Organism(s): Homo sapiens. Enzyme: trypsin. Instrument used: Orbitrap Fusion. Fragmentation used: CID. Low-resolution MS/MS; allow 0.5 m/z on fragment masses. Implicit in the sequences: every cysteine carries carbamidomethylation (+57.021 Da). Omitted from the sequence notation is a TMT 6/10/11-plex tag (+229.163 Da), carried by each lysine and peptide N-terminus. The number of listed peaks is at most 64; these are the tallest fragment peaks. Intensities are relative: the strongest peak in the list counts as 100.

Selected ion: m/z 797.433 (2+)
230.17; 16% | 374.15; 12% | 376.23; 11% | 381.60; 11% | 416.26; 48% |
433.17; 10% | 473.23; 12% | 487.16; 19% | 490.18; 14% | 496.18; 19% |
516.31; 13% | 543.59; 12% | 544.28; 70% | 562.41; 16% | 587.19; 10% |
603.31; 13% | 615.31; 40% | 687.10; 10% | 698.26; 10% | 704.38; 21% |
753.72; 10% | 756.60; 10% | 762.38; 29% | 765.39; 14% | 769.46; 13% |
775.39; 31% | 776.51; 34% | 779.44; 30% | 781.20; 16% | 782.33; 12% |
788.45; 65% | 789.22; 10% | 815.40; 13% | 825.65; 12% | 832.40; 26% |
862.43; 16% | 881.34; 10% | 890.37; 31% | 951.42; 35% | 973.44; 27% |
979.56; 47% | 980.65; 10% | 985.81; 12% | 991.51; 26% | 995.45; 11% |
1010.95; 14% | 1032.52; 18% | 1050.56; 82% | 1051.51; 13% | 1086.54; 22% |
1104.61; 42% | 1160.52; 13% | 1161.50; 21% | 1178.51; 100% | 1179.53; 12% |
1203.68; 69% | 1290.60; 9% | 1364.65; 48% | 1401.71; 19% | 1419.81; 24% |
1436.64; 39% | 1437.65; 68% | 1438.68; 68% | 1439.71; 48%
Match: WQAFQTLVSER
ID confidence: near certain, 99%
Not ruled out: none
Mods: only the fixed ones
Chemical formula: C70[13C]4H113N18[15N]O20
Calculated mass: 1592.8514 Da
Matched intensity: 57%
Neutral mass: 1592.851 Da
Order not fixed by the main ion series: none
Explained peaks: y4 at 490.18, y5 at 603.31, y6 at 704.38, y7 at 832.40, y8 at 979.56, y9 at 1050.56, y10 at 1178.51, b1 at 416.26, b2 at 544.28, b3 at 615.31, b4 at 762.38, b5 at 890.37, b6 at 991.51, b7 at 1104.61, b8 at 1203.68, b9 at 1290.60, b10 at 1419.81, y3-NH3 at 374.15, y4-NH3 at 473.23, y7-NH3 at 815.40, y9-H2O at 1032.52, b6-H2O at 973.44, b7-H2O at 1086.54, b10-H2O at 1401.71, a2 at 516.31, a3 at 587.19, a5 at 862.43, precursor-H2O 2+ at 788.45, y8 isotope at 980.65, y9 isotope at 1051.51, y10 isotope at 1179.53